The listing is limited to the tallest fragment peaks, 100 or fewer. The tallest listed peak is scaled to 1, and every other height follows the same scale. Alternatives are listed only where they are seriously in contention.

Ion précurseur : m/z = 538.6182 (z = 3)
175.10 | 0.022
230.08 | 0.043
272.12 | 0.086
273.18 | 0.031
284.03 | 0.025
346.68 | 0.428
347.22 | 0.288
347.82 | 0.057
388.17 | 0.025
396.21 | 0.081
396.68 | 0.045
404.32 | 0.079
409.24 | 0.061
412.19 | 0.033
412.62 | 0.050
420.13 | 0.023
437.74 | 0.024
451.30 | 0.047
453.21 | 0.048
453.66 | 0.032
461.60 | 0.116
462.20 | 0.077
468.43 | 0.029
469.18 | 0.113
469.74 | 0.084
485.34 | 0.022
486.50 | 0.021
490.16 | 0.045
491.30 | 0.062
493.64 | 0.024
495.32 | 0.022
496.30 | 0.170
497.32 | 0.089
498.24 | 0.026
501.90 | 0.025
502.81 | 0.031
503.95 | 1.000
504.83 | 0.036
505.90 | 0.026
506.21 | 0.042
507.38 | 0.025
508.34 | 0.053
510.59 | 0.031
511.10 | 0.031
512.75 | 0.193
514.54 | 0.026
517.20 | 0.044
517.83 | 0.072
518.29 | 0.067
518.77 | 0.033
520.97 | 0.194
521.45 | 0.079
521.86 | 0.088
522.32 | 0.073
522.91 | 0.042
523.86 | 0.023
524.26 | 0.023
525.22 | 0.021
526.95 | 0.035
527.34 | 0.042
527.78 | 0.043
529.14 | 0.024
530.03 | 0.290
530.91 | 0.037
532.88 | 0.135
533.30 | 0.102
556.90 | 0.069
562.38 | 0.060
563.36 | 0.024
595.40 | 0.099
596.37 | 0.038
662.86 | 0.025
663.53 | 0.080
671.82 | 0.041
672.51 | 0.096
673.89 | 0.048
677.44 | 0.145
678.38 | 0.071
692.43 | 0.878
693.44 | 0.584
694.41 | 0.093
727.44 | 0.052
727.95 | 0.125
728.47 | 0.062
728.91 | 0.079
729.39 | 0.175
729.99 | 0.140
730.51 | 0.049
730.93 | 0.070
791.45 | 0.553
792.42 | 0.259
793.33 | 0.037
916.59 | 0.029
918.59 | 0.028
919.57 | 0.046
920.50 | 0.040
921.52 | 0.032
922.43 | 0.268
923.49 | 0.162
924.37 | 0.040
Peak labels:
y1: 175.10
y2: 272.12
y6^2: 346.68
b5^2: 396.21
b1: 404.32
y3: 409.24
y8^2: 469.18
b2: 491.30
y4: 496.30
precursor-H2O^3: 532.88
y5: 595.40
y5 13C: 596.37
b4: 677.44
b4 13C: 678.38
y6: 692.43
b5: 791.45
b5 13C: 792.42
b6: 922.43
b6 13C: 923.49
Proposed peptide: [TMTpro]-VSADNMPVSHPR [confident]
Modified residues: a TMTpro tag on the N-terminus | Mass error: +0.7 ppm | Intensity explained: 37% | Bonds covered: 10 of 11 | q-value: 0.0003 | Protein: Tricorn protease homolog (KY5_2665c, A0A291Q885) | Species: Streptomyces formicae | Measured neutral mass: 1612.833 Da | Stretches of unproven order: A3-D4

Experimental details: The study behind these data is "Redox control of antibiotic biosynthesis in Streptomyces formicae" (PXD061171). Source organism: Streptomyces formicae. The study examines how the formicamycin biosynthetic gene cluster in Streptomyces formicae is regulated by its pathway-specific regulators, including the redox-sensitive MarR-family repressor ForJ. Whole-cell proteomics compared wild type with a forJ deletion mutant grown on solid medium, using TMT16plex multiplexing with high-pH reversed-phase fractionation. The sample: material: whole-cell biomass; medium: SFM agar; time: 5 days growth. Peptides were produced with trypsin as the protease. MS2 spectra: CID, acquired on Orbitrap Eclipse. Low-resolution MS/MS; allow 0.5 m/z on fragment masses.